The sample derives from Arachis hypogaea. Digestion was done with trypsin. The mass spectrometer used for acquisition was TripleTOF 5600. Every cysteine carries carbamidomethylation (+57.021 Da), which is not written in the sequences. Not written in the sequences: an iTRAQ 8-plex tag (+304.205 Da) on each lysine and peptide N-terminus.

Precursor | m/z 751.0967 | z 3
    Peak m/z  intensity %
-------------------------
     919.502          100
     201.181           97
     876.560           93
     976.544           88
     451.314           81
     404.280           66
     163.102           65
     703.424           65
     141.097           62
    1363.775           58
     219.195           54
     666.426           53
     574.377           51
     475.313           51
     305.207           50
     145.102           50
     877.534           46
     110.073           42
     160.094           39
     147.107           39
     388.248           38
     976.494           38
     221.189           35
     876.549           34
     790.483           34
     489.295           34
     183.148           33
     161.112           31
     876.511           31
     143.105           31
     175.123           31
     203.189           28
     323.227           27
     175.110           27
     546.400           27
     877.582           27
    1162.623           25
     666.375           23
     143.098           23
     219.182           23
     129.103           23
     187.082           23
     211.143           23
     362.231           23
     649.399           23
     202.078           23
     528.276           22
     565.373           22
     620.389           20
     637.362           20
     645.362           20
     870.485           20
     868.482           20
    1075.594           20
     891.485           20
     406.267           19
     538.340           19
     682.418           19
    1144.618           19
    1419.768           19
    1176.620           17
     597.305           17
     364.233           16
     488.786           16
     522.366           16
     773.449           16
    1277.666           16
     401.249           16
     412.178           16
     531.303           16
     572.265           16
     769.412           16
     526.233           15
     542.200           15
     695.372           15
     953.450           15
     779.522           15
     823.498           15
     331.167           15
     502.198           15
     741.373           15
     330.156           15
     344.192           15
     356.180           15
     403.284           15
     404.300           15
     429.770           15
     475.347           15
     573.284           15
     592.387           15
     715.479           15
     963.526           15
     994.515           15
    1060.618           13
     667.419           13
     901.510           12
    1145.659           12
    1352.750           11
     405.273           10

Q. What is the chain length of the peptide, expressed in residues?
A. The peptide is 16 residues long.

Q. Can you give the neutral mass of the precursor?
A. Result 2250.268 Da; calc: (m/z − 1.00728) × 3.

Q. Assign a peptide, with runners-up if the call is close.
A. {"VAVESEGVSNVPLTNK": "99%"}

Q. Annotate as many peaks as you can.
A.
y1: 451.314
y5: 876.549
b1: 404.280
b2: 475.313
b3: 574.377
b4: 703.424
b6: 919.502
b7: 976.544
b8: 1075.594
b9: 1162.623
y5-H2O^2+: 429.770
b6-H2O: 901.510
b9-H2O: 1144.618
a3: 546.400

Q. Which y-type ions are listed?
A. y1 and y5.

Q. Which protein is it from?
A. Protein kinase domain-containing protein (Ahy_A07g035820, A0A445CEJ0), residues 338 to 353; number of other genes with the same peptide: 1.